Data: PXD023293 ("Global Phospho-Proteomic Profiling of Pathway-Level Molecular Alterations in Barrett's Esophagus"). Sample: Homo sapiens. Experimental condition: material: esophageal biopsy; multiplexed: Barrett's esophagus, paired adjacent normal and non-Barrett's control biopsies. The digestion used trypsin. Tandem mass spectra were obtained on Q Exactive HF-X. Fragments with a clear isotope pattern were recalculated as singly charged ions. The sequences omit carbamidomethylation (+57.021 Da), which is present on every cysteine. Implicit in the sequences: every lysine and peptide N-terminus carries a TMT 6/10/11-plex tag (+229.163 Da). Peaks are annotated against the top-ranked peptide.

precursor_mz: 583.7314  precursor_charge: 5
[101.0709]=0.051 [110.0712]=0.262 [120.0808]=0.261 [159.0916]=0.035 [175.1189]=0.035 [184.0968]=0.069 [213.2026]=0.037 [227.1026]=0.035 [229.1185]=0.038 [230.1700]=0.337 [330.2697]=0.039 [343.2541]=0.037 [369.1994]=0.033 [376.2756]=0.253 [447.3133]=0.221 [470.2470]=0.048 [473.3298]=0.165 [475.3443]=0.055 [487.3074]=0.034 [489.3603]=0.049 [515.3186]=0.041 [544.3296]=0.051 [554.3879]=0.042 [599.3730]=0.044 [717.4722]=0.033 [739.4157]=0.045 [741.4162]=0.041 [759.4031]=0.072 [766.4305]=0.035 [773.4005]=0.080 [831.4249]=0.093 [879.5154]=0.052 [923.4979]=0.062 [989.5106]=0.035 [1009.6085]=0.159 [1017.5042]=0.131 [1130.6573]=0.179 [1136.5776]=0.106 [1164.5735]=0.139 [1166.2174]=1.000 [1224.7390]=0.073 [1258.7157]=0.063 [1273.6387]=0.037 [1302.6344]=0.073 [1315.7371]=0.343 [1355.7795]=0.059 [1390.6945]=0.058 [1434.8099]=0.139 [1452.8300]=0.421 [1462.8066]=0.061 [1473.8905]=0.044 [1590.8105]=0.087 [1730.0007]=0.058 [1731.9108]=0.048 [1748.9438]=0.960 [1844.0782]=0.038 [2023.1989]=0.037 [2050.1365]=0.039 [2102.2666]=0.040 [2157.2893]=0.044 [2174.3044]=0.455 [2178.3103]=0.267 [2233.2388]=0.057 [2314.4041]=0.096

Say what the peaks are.
175.1189 → y1 +R
369.1994 → y3 +HG
470.2470 → y4 +T
739.4157 → y7 +GVL
1224.7390 → y9 +KQ
1355.7795 → y10 +M
1452.8300 → y11 +P
343.2541 → b1 +I
487.3074 → b3 +SG
544.3296 → b4 +G
773.4005 → b6 +ND
1130.6573 → b7 +K
1258.7157 → b8 +Q
1315.7371 → b9 +G
1462.8066 → b10 +F
2233.2388 → b15
1434.8099 → y11-H2O
101.0709 → Imm-Q
110.0712 → Imm-H
120.0808 → Imm-F
230.1700 → cleaved tag

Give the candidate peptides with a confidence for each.
ISGGNDKQGFPMKQGVLTHGR
P(correct): 99%
Not ruled out: none

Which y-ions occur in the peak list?
y1, y3, y4, y7, y9, y10 and y11.

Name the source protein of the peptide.
Small ribosomal subunit protein eS6 (RPS6, P62753), residues 52 to 72.